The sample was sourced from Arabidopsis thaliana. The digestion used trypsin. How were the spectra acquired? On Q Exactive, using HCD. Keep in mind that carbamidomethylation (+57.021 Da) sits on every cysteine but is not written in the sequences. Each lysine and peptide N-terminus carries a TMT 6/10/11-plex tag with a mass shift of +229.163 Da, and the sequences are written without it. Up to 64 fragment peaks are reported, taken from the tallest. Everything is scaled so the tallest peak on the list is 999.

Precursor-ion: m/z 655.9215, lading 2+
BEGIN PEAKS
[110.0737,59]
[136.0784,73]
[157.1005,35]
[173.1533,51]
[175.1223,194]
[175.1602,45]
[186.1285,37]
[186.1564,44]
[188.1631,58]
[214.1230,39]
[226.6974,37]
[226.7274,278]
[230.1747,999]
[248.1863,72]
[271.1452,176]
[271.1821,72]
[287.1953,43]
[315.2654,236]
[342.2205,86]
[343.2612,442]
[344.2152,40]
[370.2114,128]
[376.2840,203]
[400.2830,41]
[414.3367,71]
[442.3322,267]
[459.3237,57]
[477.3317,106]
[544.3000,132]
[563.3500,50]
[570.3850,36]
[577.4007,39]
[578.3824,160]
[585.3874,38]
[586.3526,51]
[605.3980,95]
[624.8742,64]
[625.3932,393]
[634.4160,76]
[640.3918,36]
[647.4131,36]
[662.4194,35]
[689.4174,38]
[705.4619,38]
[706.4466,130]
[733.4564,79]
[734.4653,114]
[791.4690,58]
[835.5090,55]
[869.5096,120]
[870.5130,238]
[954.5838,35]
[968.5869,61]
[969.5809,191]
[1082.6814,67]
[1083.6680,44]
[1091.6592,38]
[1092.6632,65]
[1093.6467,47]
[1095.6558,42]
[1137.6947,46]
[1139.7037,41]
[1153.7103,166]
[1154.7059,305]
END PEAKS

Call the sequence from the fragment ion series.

Precursor (2+) at m/z 655.9215: neutral mass 1309.828 Da.

y series | from C-terminus | start H2O + H+ (19.018):
y1 376.2840: +357.2662 = K(+229.16)
y2 477.3317: +101.0477 = T
y3 578.3824: +101.0507 = T
y4 706.4466: +128.0642 = Q
y5 869.5096: +163.0630 = Y
y6 968.5869: +99.0773 = V
Gap from the last y ion to MH+: 342.25 = L/I with the terminal +229.16

b series, read from the N-terminus, beginning at a proton (1.007):
b1 343.2612: +342.2539 = L/I with the terminal +229.16
b2 442.3322: +99.0710 = V
b3 605.3980: +163.0658 = Y
b4 733.4564: +128.0584 = Q
Step from the final b ion to the whole peptide (MH+ - H2O): 559.37 = an unresolved gap

Peptide match LVYQTTK; calc. mass 1309.801 Da. These steps cannot tell L from I.

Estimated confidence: high
Peaks accounted for: imm(Y) (136.0784), whole tag (230.1747), a1 (315.2654), b1 (343.2612), y1 (376.2840), a2 (414.3367), b2 (442.3322), y2-H2O (459.3237), y2 (477.3317), a3 (577.4007), y3 (578.3824), b3 (605.3980), parent-NH3++ (647.4131), y4-NH3 (689.4174), a4 (705.4619), y4 (706.4466), b4 (733.4564), y5 (869.5096), y6 (968.5869)